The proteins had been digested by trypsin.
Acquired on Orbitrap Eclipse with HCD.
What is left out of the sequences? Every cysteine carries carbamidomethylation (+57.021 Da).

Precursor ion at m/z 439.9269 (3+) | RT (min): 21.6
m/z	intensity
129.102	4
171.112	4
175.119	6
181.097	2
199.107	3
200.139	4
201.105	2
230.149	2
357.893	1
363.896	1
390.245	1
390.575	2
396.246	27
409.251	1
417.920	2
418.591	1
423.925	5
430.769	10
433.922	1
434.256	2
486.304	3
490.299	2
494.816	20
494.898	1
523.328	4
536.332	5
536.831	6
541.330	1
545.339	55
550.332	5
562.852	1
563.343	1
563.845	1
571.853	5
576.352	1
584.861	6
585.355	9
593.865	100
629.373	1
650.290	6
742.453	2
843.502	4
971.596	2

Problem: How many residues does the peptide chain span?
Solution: Residues: 11.

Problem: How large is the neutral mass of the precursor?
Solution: 1316.759 Da = 3 × (m/z − 1.00728).

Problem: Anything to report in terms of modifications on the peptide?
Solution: No reportable modification.

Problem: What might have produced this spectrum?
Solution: MPTKTLRITTR, firm, 99%

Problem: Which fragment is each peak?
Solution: 171.112: PT-CO internal | 175.119: y1 | 181.097: PT-H2O internal | 199.107: PT internal | 201.105: a2 | 230.149: TK internal | 363.896: y9^3 | 396.246: y10^3 | 430.769: y7^2 | 433.922: precursor-H2O^3 | 434.256: precursor-NH3^3 | 486.304: y8-NH3^2 | 490.299: y4 | 494.816: y8^2 | 536.332: y9-H2O^2 | 536.831: y9-NH3^2 | 541.330: PTKTL internal | 545.339: y9^2 | 584.861: y10-H2O^2 | 585.355: y10-NH3^2 | 593.865: y10^2 | 629.373: y5-NH3 | 742.453: y6-NH3 | 843.502: y7-NH3 | 971.596: y8-NH3